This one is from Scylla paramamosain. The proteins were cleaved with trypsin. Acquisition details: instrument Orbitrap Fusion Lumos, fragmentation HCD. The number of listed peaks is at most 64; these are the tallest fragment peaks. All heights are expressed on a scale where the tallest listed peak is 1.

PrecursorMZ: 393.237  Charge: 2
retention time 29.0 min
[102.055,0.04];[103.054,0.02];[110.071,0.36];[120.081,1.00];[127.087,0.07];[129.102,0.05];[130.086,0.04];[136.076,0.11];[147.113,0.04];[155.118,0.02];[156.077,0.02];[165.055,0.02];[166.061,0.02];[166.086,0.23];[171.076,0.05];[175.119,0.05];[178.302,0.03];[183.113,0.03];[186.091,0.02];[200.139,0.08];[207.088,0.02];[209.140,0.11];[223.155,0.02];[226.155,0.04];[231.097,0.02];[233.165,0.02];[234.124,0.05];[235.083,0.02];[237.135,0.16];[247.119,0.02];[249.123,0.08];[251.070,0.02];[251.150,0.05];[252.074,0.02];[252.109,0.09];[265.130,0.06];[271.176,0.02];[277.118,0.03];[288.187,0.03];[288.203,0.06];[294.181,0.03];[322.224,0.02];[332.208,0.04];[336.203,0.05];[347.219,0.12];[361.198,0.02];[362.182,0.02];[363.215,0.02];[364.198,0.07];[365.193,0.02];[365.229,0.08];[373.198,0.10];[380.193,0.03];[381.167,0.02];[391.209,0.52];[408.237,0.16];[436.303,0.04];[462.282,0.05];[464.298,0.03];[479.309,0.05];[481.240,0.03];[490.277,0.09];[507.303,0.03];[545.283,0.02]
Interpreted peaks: -
Top candidate: no reliable match